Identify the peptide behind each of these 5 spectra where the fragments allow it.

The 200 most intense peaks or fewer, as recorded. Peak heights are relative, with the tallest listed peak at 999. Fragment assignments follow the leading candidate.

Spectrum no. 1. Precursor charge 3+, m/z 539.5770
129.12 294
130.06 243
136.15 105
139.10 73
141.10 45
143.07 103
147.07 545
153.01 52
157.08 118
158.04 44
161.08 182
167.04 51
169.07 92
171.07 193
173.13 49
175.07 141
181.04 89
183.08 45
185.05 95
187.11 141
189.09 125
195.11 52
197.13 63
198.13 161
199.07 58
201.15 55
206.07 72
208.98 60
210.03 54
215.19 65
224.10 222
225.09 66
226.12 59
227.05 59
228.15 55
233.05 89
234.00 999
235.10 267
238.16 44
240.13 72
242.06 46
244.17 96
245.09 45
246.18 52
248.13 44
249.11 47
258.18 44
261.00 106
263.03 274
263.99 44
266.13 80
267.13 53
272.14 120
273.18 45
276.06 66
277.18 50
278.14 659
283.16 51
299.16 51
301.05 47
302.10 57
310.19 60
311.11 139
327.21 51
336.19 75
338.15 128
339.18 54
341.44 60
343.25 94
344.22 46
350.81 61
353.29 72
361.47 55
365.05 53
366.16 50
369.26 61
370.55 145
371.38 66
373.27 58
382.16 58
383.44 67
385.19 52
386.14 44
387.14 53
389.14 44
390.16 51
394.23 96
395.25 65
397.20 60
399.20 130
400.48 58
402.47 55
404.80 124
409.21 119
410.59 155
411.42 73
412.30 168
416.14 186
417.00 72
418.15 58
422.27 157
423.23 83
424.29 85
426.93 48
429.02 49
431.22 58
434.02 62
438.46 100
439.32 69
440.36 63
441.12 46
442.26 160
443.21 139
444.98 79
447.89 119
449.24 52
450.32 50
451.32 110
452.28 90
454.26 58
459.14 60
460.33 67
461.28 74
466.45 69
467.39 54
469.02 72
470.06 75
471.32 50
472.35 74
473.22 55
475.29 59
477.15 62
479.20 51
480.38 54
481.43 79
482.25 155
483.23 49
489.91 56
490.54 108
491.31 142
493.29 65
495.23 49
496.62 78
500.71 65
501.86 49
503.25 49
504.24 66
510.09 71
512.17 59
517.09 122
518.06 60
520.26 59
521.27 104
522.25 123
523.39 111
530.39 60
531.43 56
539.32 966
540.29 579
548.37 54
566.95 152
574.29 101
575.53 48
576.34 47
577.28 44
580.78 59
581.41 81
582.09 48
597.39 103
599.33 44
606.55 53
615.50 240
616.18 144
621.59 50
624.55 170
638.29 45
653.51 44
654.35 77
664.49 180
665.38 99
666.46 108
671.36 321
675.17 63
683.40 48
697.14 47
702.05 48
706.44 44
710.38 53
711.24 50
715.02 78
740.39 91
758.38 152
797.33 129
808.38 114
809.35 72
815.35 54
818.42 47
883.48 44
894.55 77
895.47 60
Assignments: 147.07 (y1 +K), 278.14 (y2 +M), 409.21 (y3 +M), 597.39 (y5 +ST), 808.38 (y8 +PGG), 664.49 (y12 2+), 758.38 (y14 2+ +ST), 189.09 (b2 +TS), 387.14 (b4 +TP), 482.25 (b9 2+), 129.12 (y1-H2O), 171.07 (b2-H2O), 272.14 (b3-H2O), 161.08 (a2), 404.80 (y8 2+ or b8-H3PO4 2+)
Leading candidate: TSTPVRS[Phospho]PGGSTMMK (confidence 75%) / TST[Phospho]PVRSPGGSTMMK (confidence 25%)

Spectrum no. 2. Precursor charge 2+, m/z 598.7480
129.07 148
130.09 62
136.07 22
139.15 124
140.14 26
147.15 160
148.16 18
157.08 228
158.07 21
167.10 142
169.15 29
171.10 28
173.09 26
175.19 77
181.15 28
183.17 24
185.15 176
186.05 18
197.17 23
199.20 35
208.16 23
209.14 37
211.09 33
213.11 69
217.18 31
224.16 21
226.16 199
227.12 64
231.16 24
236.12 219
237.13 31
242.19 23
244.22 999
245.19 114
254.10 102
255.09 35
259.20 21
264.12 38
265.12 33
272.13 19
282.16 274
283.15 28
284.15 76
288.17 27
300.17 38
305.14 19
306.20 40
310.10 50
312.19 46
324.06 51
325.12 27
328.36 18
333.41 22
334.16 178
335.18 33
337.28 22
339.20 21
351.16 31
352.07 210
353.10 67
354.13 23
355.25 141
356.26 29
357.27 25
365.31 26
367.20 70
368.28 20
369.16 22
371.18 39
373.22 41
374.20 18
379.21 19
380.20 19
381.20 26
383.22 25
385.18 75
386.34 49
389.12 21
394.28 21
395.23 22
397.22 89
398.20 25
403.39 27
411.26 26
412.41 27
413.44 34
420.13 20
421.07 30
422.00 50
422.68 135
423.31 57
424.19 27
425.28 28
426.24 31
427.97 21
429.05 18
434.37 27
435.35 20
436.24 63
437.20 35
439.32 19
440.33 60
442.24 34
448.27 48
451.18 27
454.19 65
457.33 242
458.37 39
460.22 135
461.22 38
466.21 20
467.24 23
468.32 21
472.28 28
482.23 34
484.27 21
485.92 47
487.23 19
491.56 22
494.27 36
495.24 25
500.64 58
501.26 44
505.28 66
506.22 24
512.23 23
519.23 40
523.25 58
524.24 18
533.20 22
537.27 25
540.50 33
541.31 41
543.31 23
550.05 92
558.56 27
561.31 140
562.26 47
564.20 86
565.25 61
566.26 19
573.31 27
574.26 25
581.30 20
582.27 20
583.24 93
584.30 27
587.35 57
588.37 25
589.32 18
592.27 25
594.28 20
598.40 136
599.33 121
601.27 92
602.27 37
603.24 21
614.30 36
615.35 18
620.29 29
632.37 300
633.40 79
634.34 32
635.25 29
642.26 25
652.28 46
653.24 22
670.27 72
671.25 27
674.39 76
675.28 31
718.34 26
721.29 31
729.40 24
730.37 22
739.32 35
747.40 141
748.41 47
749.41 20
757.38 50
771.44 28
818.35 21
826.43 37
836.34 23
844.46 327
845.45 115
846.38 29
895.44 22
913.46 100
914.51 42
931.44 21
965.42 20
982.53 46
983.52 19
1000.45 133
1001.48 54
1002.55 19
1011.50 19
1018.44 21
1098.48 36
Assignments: 175.19 (y1 +R), 185.15 (b2 +SP), 352.07 (b3 +S[Phospho]), 747.40 (y6-H3PO4), 1011.50 (y8-H3PO4), 167.10 (b2-H2O), 254.10 (b3-H3PO4), 334.16 (b3-H2O), 367.20 (b4-H3PO4), 454.19 (b5-H3PO4), 601.27 (b6-H3PO4), 157.08 (a2 or y1-H2O), 550.05 (precursor-H3PO4 2+), 353.10 (b3 13C), 368.28 (b4-H3PO4 13C), 602.27 (b6-H3PO4 13C), 748.41 (y6-H3PO4 13C)
Leading candidate: SPS[Phospho]ISFS[Phospho]RR (confidence 55%) / SPS[Phospho]IS[Phospho]FSRR (confidence 35%)

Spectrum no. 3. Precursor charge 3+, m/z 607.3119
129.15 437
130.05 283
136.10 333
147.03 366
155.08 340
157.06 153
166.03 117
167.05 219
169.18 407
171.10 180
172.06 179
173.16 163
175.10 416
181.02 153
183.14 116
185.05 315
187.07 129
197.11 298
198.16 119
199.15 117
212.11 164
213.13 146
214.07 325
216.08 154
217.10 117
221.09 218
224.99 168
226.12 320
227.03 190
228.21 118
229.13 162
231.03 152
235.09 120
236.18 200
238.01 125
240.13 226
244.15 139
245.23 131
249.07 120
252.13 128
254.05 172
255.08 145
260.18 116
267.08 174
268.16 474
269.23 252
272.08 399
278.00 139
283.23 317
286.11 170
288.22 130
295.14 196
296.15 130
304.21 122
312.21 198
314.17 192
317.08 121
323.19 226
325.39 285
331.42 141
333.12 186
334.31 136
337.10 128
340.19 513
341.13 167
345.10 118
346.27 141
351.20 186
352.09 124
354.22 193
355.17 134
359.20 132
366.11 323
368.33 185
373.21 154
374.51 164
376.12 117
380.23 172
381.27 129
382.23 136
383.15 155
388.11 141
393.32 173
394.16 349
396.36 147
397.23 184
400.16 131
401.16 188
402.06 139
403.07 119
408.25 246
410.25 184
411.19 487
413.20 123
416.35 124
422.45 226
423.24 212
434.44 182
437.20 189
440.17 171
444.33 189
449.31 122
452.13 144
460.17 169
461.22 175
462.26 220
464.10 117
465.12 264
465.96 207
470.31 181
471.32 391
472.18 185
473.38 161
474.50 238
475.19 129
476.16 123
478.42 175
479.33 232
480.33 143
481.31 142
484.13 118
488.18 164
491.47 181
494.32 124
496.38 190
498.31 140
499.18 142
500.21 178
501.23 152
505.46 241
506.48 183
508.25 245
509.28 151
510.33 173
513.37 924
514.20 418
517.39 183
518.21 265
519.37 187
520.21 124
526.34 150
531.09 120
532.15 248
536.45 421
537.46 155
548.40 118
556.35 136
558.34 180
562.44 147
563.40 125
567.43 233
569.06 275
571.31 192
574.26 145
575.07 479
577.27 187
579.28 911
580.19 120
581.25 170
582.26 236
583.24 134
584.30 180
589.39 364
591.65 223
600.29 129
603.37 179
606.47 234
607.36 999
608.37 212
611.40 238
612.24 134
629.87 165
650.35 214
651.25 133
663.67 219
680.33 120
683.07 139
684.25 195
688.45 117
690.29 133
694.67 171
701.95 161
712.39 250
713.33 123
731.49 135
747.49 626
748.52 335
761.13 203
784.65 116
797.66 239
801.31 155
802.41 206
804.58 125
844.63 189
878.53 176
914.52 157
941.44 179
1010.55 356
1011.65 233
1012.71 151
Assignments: 175.10 (y1 +R), 288.22 (y2 +L), 416.35 (y3 +Q), 513.37 (y4 +P), 650.35 (y5 +H), 747.49 (y6 +P), 844.63 (y7 +P), 226.12 (b2 +KP), 283.23 (b3 +G), 611.40 (b6 +LSQ), 712.39 (b7 +T), 396.36 (b4 or b8-H2O 2+), 575.07 (precursor-H3PO4 3+), 514.20 (y4 13C), 713.33 (b7 13C), 748.52 (y6 13C)
Leading candidate: KPGLSQTPS[Phospho]PPHPQLR (confidence 98%)

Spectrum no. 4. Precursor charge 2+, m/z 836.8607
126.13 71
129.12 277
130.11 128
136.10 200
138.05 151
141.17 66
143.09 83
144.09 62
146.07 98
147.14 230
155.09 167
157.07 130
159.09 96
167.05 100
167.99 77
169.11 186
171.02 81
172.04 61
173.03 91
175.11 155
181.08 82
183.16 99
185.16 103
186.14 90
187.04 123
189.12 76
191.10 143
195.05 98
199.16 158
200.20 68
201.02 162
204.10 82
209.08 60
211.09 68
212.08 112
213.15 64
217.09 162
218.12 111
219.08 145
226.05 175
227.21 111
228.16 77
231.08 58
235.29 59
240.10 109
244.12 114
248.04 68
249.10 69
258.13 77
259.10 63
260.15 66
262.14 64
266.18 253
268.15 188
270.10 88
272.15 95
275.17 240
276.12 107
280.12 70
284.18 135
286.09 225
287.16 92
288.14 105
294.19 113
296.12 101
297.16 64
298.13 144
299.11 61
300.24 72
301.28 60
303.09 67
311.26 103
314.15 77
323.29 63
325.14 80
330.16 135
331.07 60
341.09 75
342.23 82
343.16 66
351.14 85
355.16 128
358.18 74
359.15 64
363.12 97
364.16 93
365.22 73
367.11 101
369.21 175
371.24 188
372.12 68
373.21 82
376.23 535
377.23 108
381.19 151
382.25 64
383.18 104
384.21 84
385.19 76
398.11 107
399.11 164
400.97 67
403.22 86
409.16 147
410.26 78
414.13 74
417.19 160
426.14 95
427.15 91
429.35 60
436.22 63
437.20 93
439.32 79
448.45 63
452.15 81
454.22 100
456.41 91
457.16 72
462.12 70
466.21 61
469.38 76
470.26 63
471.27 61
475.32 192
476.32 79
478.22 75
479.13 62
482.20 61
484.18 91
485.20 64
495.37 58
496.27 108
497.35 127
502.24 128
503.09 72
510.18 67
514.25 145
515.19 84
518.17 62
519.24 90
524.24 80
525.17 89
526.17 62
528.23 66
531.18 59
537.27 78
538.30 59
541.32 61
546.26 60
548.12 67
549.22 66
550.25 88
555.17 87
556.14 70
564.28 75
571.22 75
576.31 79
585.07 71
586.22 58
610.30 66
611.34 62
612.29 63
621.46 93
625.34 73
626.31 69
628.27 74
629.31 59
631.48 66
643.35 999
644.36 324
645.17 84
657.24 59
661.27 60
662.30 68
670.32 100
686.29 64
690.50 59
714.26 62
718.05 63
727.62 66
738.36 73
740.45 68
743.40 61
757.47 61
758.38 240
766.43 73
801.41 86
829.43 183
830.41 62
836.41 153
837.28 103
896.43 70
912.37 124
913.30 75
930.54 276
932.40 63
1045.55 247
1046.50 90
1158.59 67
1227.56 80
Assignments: 147.14 (y1 +K), 218.12 (y2 +A), 275.17 (y3 +G), 376.23 (y4 +T), 475.32 (y5 +V), 546.26 (y6 +A), 643.35 (y7 +P), 758.38 (y8 +D), 829.43 (y9 +A), 930.54 (y10 +T), 1045.55 (y11 +D), 1158.59 (y12 +L), 219.08 (b2 +MS), 628.27 (b5 +ES[Phospho]L), 129.12 (y1-H2O), 258.13 (y3-NH3), 358.18 (y4-H2O), 625.34 (y7-H2O), 740.45 (y8-H2O), 1227.56 (y13-H3PO4), 330.16 (b3-H2O), 417.19 (b4-H3PO4), 932.40 (b9-H3PO4), 191.10 (a2), 377.23 (y4 13C), 476.32 (y5 13C), 644.36 (y7 13C), 830.41 (y9 13C), 1046.50 (y11 13C)
Leading candidate: MSES[Phospho]LDTADPAVTGAK (confidence 70%) / MS[Phospho]ESLDTADPAVTGAK (confidence 30%)

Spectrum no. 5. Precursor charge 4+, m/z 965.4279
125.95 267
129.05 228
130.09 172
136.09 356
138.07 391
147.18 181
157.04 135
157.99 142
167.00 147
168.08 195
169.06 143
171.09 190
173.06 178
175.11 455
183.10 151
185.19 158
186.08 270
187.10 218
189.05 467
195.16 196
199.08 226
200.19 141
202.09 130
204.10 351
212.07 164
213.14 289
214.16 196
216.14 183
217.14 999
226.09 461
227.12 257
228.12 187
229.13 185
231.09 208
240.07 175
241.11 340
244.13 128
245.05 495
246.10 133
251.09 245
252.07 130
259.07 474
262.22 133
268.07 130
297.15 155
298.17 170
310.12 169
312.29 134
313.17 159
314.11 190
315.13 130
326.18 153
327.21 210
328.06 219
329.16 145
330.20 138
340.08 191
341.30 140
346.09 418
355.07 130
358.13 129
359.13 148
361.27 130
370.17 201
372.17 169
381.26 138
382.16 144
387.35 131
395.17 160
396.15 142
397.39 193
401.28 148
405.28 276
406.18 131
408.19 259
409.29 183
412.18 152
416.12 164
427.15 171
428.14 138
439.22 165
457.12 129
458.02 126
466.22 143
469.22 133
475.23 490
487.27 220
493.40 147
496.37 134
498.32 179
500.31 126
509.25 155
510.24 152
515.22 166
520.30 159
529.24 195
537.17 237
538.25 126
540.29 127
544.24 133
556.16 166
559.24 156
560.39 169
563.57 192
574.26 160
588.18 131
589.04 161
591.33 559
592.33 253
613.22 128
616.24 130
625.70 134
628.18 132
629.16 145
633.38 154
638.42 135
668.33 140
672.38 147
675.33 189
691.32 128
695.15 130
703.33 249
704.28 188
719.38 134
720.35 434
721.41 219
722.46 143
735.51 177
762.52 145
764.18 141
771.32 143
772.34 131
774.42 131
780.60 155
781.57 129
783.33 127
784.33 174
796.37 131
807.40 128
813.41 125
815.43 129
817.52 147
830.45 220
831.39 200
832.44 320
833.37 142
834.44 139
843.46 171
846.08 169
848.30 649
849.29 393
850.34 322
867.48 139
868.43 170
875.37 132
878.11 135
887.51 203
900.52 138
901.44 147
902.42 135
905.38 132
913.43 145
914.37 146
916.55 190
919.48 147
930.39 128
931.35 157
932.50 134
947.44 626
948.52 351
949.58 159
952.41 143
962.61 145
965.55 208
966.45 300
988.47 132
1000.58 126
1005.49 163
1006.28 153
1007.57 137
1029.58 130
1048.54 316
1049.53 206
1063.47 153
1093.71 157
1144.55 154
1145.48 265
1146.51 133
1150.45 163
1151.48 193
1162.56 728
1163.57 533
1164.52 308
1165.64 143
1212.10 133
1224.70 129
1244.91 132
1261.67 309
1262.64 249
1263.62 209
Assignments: 175.11 (y1 +R), 405.28 (y3 +TE), 591.33 (y5 +GE), 720.35 (y6 +E), 848.30 (y7 +Q), 947.44 (y8 +V), 1048.54 (y9 +T), 1162.56 (y10 +N), 1261.67 (y11 +V), 217.14 (b2 +SE), 346.09 (b3 +E), 475.23 (b4 +E), 703.33 (b6 +LD), 832.44 (b7 +E), 919.48 (b8 +S), 199.08 (b2-H2O), 189.05 (a2), 136.09 (imm. Y), 592.33 (y5 13C), 721.41 (y6 13C), 833.37 (b7 13C), 849.29 (y7 13C), 948.52 (y8 13C), 1049.53 (y9 13C), 1163.57 (y10 13C), 1262.64 (y11 13C)
Leading candidate: SEEELDESNPFYEPKPTS[Phospho]PNNLVNTVQEGETER (confidence 60%) / SEEELDES[Phospho]NPFYEPKPTSPNNLVNTVQEGETER (confidence 20%) / SEEELDESNPFYEPKPT[Phospho]SPNNLVNTVQEGETER (confidence 10%) / SEEELDESNPFY[Phospho]EPKPTSPNNLVNTVQEGETER (confidence 5%)

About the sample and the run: The sample was prepared from Mus musculus. Spectra from Orbitrap Fusion Lumos. Fragments were measured at unit resolution, so match them within 0.5 m/z.